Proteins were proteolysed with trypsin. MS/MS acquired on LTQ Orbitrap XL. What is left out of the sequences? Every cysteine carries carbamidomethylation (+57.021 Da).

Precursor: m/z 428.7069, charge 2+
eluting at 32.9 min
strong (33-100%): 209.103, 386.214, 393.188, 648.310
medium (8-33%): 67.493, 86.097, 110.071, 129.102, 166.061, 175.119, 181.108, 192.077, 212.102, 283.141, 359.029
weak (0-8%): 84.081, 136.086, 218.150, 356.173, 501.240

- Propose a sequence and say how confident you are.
  1. AHFDPNR [confident, 99%]

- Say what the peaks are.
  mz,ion
175.119,y1
386.214,y3
501.240,y4
648.310,y5
393.188,y6(2+)
209.103,b2
356.173,b3
181.108,a2
212.102,int PN
110.071,imm H

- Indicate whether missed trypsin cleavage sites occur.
  None present.

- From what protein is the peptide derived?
  Biotin synthase (bioB, Q88QX2), residues 39 to 45.

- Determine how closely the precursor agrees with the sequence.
  Since the calculated m/z is 428.7067, the error works out to +0.6 ppm.

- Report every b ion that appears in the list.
  b2 and b3.